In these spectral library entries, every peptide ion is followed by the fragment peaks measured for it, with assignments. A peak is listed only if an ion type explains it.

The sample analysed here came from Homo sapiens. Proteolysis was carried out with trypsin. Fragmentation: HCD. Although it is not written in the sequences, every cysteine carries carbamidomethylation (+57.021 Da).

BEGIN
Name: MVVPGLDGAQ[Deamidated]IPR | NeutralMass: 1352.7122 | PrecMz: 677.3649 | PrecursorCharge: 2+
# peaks
203.121, 24% [a2]; 231.116, 30% [b2]; 255.145, 2% [y2-NH3]; 268.166, 2% [int. PGL]; 272.172, 100% [y2]; 330.183, 7% [b3]; 383.192, 8% [int. PGLD]; 484.268, 3% [b5]; 503.771, 3% [y10-H2O^2]; 512.774, 62% [y10^2];
514.300, 3% [y4]; 562.303, 13% [y11^2]; 642.359, 29% [y6]; 757.385, 13% [y7]; 870.470, 9% [y8]; 910.469, 8% [y9-NH3]; 927.484, 12% [y9]; 1024.541, 75% [y10]; 1123.598, 3% [y11]
END
Conf.: 99%